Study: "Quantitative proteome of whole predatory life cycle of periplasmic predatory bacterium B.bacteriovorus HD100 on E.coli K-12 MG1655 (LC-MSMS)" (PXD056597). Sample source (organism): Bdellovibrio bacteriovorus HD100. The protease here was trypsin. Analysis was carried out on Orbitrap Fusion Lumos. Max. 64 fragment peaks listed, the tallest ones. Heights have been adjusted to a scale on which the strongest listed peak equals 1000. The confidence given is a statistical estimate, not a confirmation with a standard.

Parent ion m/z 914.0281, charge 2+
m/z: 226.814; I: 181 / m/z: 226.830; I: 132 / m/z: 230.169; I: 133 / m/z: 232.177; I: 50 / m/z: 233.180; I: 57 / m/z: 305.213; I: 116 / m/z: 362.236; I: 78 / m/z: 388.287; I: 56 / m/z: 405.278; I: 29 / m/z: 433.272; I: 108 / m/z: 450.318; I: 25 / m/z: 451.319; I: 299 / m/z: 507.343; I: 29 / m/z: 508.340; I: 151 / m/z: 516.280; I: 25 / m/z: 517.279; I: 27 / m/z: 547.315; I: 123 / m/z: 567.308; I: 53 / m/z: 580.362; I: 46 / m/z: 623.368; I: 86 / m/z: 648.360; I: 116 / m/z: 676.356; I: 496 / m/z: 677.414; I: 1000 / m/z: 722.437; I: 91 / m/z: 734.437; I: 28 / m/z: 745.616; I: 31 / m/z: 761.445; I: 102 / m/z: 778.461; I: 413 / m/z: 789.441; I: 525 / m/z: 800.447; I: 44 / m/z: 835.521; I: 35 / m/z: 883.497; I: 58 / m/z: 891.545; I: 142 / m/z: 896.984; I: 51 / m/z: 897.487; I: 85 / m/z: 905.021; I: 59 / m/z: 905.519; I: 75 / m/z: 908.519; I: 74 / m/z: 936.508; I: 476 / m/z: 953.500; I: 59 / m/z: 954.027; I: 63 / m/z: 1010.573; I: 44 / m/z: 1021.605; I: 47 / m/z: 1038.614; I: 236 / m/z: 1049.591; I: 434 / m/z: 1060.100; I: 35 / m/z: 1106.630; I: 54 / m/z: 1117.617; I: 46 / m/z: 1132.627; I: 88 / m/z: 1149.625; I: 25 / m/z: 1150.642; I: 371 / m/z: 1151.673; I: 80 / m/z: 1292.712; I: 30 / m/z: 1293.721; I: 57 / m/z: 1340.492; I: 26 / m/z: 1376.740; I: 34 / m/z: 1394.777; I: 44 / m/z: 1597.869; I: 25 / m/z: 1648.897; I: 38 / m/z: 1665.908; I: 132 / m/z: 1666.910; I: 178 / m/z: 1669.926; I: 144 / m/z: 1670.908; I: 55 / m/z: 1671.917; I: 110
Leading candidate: (tmtpro)-GANEIFLTPEK(tmtpro)
Est. probability: 99%
Modified residues: a TMTpro tag on the N-terminus and a TMTpro tag on K11 | Theoretical neutral mass: 1826.0435 Da | Error: -1.0 ppm | Cleavages seen: 10 of 10 | Precursor neutral mass: 1826.042 Da | Stretches of unproven order: none
Fragment matches: 451.32 (y1+ +K(tmtpro)), 580.36 (y2+ +E), 677.41 (y3+ +P), 778.46 (y4+ +T), 891.55 (y5+ +L), 1038.61 (y6+ +F), 1394.78 (y9+ +NEI), 362.24 (b1+ +(tmtpro)-G), 433.27 (b2+ +A), 547.32 (b3+ +N), 676.36 (b4+ +E), 789.44 (b5+ +I), 936.51 (b6+ +F), 1049.59 (b7+ +L), 1150.64 (b8+ +T), 1376.74 (b10+ +PE), 1132.63 (b8-H2O+), 405.28 (a2+), 648.36 (a4+), 761.45 (a5+), 908.52 (a6+), 1021.61 (a7+), 905.02 (precursor-H2O++), 905.52 (precursor-NH3++), 305.21 (whole tag)